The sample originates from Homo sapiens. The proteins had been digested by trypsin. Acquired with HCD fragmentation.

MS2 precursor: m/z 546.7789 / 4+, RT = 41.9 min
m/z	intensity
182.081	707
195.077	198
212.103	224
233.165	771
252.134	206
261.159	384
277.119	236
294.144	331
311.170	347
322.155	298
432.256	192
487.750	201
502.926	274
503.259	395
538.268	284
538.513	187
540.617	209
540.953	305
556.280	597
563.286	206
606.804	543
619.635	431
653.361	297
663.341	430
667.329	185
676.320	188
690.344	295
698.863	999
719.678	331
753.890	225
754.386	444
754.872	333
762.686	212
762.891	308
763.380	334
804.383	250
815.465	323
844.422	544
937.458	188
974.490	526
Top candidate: NPVWYQALTHGLNEEQ[Deamidated]RK
Posterior probability: 98%
Elemental formula: C97H146N28O30 | Share of listed intensity explained: 51% | Bond coverage: 12 of 17 | Protein match: Importin-7 (IPO7, O95373) | Protein positions: 973-990 | Species: Homo sapiens | Measured neutral mass: 2183.086 Da | Order taken from the database: N1-P2, G11-L12, Q16-K18
Ion assignments: 432.256: y3; 690.344: y5; 804.383: y6; 974.490: y8; 487.750: y8(2+); 556.280: y9(2+); 606.804: y10(2+); 663.341: y11(2+); 698.863: y12(2+); 762.891: y13(2+); 844.422: y14(2+); 563.286: y14(3+); 937.458: y15(2+); 212.103: b2; 311.170: b3; 753.890: y13-18(2+); 754.386: y13-17(2+); 195.077: b2-17; 294.144: b3-17